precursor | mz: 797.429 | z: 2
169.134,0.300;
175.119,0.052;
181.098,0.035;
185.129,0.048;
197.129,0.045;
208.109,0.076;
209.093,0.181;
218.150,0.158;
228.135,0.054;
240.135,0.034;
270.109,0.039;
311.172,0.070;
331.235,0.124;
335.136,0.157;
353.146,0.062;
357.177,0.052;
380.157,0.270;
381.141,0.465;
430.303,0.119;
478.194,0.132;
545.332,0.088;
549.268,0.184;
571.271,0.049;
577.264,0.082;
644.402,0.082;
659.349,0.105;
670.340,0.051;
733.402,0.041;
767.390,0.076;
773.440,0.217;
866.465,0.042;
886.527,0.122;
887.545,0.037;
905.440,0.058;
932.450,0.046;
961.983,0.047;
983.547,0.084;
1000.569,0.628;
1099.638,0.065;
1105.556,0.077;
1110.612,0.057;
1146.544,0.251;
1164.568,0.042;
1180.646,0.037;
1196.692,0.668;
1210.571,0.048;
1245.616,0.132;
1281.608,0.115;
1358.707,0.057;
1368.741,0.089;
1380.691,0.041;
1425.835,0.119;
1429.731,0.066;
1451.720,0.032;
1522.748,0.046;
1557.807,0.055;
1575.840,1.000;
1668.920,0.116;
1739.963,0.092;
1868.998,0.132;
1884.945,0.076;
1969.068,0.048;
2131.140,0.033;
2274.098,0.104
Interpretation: QPGDPVNLEVDVLAK (99%)
Chemical formula: C70H116N18O24
Share of listed intensity explained: 60%
Backbone bonds with an ion: 12 of 14
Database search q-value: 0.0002
From protein: Riboflavin synthase (ribE, A0ABY3ZAD9)
Species: Streptomyces rimosus
Observed mass: 1592.843 Da
Peak identities:
  169.13 int. PV-CO
  185.13 int. LA
  197.13 int. PV
  208.11 b2-H2O
  209.09 b2-NH3
  218.15 y2
  228.14 int. NL
  270.11 int. PGD
  311.17 int. PVN
  331.24 y3
  357.18 int. NLE
  380.16 b4-H2O
  381.14 b4-NH3
  430.30 y4
  478.19 b5-NH3
  545.33 y5
  577.26 b6-NH3
  644.40 y6
  733.40 y14++
  773.44 y7
  886.53 y8
  932.45 b9-H2O
  983.55 y9-NH3
  1000.57 y9
  1099.64 y10
  1146.54 b11-H2O
  1196.69 y11
  1245.62 b12-H2O
  1358.71 b13-H2O
  1368.74 y13
  1429.73 b14-H2O

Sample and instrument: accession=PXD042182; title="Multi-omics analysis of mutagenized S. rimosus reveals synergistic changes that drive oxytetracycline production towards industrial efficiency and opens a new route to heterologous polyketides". Biological source: Streptomyces rimosus subsp. rimosus. Sample details: material: cells. The protein sample was treated with trypsin for digestion. Mass spectrometer used: Q Exactive HF. Multiply charged fragments may be listed at their singly charged m/z, since the data were charge-deconvoluted.